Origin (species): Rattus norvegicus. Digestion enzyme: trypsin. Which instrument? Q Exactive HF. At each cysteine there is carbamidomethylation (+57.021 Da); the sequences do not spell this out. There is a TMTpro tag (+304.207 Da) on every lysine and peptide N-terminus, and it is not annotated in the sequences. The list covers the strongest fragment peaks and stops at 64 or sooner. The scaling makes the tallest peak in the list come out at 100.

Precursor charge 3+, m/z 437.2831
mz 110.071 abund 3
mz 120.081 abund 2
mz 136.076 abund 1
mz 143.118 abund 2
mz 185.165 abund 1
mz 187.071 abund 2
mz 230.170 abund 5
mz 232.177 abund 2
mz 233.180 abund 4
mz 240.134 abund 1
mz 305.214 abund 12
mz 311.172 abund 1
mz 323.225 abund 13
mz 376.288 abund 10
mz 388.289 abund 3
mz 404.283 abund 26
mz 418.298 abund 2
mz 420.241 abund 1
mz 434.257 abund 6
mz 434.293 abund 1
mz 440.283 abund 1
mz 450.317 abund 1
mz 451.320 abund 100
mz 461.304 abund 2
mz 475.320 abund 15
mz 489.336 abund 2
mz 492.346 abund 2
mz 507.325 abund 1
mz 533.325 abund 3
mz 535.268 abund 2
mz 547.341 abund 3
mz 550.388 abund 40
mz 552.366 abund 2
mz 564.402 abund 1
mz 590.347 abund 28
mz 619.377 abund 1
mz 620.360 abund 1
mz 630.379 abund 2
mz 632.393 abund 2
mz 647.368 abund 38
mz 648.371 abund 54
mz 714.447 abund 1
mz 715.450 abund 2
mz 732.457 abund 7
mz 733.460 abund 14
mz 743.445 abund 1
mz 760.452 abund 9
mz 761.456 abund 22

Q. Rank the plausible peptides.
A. VADGLVK, very strong, 99%

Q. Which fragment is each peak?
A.
y1 451.320
y2 550.388
b4 647.368
b3 590.347
b1 404.283
b2 475.320
tag ion 305.214
a1 376.288
b5 760.452
a5 732.457
internal-AD 187.071
a4 619.377
y1-17 434.293

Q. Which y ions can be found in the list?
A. y1 and y2.

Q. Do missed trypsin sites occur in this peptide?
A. Missed cleavages: none.

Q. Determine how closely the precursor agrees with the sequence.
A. Theory gives m/z 437.2827; the error is then +0.9 ppm.